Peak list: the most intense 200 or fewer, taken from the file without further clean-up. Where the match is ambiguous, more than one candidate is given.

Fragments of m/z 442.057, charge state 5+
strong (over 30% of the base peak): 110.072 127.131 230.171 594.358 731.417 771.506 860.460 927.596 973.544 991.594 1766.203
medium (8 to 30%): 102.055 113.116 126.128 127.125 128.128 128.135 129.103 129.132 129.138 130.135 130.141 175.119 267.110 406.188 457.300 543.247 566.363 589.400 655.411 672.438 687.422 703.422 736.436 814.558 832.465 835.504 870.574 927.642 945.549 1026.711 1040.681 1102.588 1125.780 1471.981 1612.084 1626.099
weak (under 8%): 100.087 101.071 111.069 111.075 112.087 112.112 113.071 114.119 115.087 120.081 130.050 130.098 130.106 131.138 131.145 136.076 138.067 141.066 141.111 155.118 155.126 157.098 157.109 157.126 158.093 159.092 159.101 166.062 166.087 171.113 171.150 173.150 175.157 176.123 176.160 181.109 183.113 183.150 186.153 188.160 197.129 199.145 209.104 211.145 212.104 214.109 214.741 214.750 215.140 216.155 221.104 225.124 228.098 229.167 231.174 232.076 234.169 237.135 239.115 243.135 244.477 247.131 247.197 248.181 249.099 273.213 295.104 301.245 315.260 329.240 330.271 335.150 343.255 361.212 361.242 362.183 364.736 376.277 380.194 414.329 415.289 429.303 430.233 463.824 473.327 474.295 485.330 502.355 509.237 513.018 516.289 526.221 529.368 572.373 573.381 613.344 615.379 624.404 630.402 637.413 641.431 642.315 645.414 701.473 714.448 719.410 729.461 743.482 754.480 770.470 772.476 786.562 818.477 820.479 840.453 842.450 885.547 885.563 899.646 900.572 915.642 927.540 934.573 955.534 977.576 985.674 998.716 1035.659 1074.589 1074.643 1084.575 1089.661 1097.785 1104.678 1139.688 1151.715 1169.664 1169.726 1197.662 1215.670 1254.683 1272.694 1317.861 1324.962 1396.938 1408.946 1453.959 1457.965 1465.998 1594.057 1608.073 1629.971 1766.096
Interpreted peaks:
- b5, 860.46
- y7-CH4SO, 927.60
- Imm-H, 110.07
- b3, 594.36
- y5-CH4SO, 771.51
- b4, 731.42
- reporter ion, 127.13
- b6, 973.54
- intact tag, 230.17
- y7, 991.59
- b7, 1102.59
- y5, 835.50
- reporter ion, 126.13
- reporter ion, 129.13
- a4, 703.42
- b2, 457.30
- reporter ion, 127.13
- reporter ion, 128.13
- a5, 832.47
- y8-CH4SO, 1040.68
- reporter ion, 130.14
- reporter ion, 129.14
- y6-CH4SO, 870.57
- a6, 945.55
- y4-CH4SO, 672.44
- reporter ion, 130.14
- y1, 175.12
- reporter ion, 128.14
- a3, 566.36
- Imm-E, 102.06
- internal GV-CO, 129.10
- internal HE, 267.11
- y3, 589.40
- y4, 736.44
- a2, 429.30
- y6, 934.57
- y8, 1104.68
- internal HEL-H2O, 362.18
- b9, 1272.69
- b7-H2O, 1084.58
- y3-NH3, 572.37
- internal HE-H2O, 249.10
- Imm-H M+1, 111.08
- internal GV, 157.10
- Imm-R-NH3, 112.09
- a7, 1074.59
- internal EL-CO, 215.14
- internal VV-CO, 171.15
- internal HE-CO, 239.12
- b5-H2O, 842.45
- b9-H2O, 1254.68
- y3-NH3 M+1, 573.38
- y1-NH3, 158.09
- intact tag M+1, 231.17
- internal HEL, 380.19
- internal EL-H2O, 225.12
- y4-NH3, 719.41
- internal EL, 243.14
- b6-H2O, 955.53
- internal HELE, 509.24
- y9-CH4SO, 1169.73
- internal GK[+229.1629], 415.29
- y5-NH3, 818.48
- internal VV, 199.15
- reporter ion, 131.14
- reporter ion, 131.15
- b8, 1215.67
- b8-H2O, 1197.66
- y1 M+1, 176.12
- y1-H2O, 157.11
- internal LG, 171.11
- b4^3, 244.48
Candidate: [+229.1629]-NLHHELELGVVM[+15.9949]GK[+229.1629]R
Confidence: 98%
Molecular formula: C91[13C]8H166N26[15N]2O26S | Calculated monoisotopic mass: 2205.2458 Da | Species: Homo sapiens

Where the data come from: Organism of origin: Homo sapiens. The sample: strain: iPSC line with NKX2-1 GFP and SFTPC tdTomato reporters; material: iPSC-derived alveolar epithelial type 2 cells; genotype: doxycycline-inducible KRAS G12D in AAVS1; extract: whole proteome; tmt mix: doxycycline vs vehicle. The enzyme used for digestion was trypsin. Source instrument: Q Exactive HF-X. Note that fragments of known charge are reported as if singly charged.